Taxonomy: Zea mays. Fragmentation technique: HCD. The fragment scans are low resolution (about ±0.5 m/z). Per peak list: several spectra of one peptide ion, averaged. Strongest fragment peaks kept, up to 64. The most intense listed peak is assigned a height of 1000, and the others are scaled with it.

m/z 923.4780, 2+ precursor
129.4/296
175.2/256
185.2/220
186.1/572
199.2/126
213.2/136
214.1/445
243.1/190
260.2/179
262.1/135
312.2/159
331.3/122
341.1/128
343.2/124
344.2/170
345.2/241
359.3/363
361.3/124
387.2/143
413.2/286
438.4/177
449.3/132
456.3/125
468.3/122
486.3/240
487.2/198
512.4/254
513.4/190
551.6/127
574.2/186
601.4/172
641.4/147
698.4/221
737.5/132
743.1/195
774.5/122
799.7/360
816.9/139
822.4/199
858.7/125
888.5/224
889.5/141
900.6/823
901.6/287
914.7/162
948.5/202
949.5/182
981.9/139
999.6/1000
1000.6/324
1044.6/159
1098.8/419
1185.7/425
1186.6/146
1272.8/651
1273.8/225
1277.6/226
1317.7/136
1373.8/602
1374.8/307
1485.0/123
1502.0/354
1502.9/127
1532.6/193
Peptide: NVMQTSSVVTTSVVTHR - secure, 99%
PTMs: none
Theoretical neutral mass: 1844.9414 Da
Share of listed intensity explained: 58%
Backbone bonds with an ion: 14 of 16
Fragment matches:
  999.6 y9
  900.6 y8
  1272.8 y12
  1373.8 y13
  186.1 a2
  214.1 b2
  1185.7 y11
  1098.8 y10
  799.7 y7
  1502.0 y14
  1000.6 y9 isotope
  1374.8 y13 isotope
  901.6 y8 isotope
  413.2 y3
  175.2 y1
  512.4 y4
  345.2 b3
  1273.8 y12 isotope
  698.4 y6
  574.2 b5
  914.7 parent-H2O 2+
  312.2 y2
  1186.6 y11 isotope
  1317.7 b13-NH3
  1502.9 y14 isotope
  456.3 b4-NH3